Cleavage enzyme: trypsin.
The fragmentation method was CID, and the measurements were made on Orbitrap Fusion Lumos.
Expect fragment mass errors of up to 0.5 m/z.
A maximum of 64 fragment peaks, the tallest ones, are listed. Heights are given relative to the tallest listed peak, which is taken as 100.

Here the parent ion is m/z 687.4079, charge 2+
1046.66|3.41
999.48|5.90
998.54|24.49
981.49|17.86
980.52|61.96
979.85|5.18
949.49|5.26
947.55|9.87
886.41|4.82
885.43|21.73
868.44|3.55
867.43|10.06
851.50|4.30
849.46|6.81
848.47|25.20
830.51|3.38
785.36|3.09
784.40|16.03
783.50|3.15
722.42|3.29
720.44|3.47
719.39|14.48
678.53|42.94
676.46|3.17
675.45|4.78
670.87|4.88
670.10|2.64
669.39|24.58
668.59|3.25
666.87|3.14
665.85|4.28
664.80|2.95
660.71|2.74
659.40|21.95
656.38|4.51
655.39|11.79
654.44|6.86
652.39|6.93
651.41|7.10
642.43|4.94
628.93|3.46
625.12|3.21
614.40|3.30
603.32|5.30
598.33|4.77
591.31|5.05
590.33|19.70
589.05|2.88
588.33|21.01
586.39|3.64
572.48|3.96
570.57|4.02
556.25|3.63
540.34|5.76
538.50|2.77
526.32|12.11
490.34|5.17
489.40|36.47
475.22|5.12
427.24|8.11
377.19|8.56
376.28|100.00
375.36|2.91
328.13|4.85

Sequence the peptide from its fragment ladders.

The precursor, m/z 687.4079 with charge state 2+, has neutral mass 1372.801 Da.

Stepping through the y ions from the C-terminus, beginning from water plus a proton (19.018):
y1 376.28: +357.26 = K(+229.16)
y2 489.40: +113.12 = L/I
y3 590.33: +100.93 = T
y4 719.39: +129.06 = E
y5 848.47: +129.08 = E
y6 947.55: +99.08 = V
y7 1046.66: +99.11 = V
The whole peptide (MH+) lies 327.15 above the last y ion, matching an unread stretch

Starting from a proton (1.007), the b series reads from the N-terminus:
b ion 328.13: +327.12 = an unread stretch
b ion 427.24: +99.11 = V
b ion 526.32: +99.08 = V
b ion 655.39: +129.07 = E
b ion 784.40: +129.01 = E
b ion 885.43: +101.03 = T
b ion 998.54: +113.11 = L/I
Spacing between the final b ion and MH+ minus water: 357.26 = K(+229.16)

From these steps alone: <327.12>VVEETLK[TMT6plex]. L = Leu or Ile.

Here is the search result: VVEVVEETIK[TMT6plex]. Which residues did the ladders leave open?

- VVE: calculated 327.179, observed 327.12
The whole peptide comes to 1372.802 Da, against 1372.801 measured.

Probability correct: 0.99
Annotation: 328.13 is b3+, 376.28 is y1+, 377.19 is y1+ 13C, 427.24 is b4+, 489.40 is y2+, 490.34 is y2+ 13C, 526.32 is b5+, 572.48 is y3-H2O+, 588.33 is y8++, 590.33 is y3+, 591.31 is y3+ 13C, 655.39 is b6+, 656.38 is b6+ 13C, 678.53 is prec-H2O++, 719.39 is y4+, 720.44 is y4+ 13C, 784.40 is b7+, 785.36 is b7+ 13C, 830.51 is y5-H2O+, 848.47 is y5+, 849.46 is y5+ 13C, 867.43 is b8-H2O+, 868.44 is b8-H2O+ 13C, 885.43 is b8+, 886.41 is b8+ 13C, 947.55 is y6+, 980.52 is b9-H2O+, 981.49 is b9-H2O+ 13C, 998.54 is b9+, 999.48 is b9+ 13C, 1046.66 is y7+